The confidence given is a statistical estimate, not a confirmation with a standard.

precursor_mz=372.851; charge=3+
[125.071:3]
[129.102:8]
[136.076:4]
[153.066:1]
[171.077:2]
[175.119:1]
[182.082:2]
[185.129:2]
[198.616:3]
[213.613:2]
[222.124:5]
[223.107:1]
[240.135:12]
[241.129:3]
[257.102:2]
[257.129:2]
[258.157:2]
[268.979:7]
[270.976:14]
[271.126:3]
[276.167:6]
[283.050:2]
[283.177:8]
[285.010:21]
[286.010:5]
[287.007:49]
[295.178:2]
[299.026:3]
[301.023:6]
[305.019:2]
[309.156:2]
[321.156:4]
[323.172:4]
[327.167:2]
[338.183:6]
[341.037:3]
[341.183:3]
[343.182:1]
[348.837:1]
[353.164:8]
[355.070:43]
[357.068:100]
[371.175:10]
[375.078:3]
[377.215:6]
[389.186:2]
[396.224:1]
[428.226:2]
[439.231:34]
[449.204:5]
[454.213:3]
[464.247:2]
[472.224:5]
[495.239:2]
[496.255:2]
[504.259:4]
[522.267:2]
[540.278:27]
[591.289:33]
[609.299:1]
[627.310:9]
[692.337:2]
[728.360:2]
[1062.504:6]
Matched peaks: imm Y (136.076), y(1) (182.082), b(2)-H2O (240.135), y(2)-NH3 (321.156), y(2) (338.183), b(3)-H2O (371.175), b(3) (389.186), y(3) (439.231), b(4)-H2O (472.224), y(4)-H2O (522.267), y(4) (540.278), y(5)-H2O (609.299), y(5) (627.310), y(6) (728.360)
Putative peptide: EKMTSTTRY [secure]
PTMs: none; Molecular formula: C46H77N13O17S; Intensity explained: 23%; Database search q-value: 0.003; Protein: Pre-mRNA-processing factor 40 homolog A (PRPF40A, O75400); Location: 475-483; Species: Homo sapiens; Observed mass: 1115.531 Da; Order taken from the database: E1-M3

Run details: This sample is of Homo sapiens origin. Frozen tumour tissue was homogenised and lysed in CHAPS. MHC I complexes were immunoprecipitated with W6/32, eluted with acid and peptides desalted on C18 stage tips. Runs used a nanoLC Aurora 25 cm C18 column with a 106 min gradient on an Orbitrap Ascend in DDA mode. Experimental condition: material: primary tumor tissue (colon); clinical group: colorectal adenocarcinoma; extract: HLA class I peptides (W6/32 immunoprecipitation). No protease was added before measurement. The measurements were made on Orbitrap Ascend.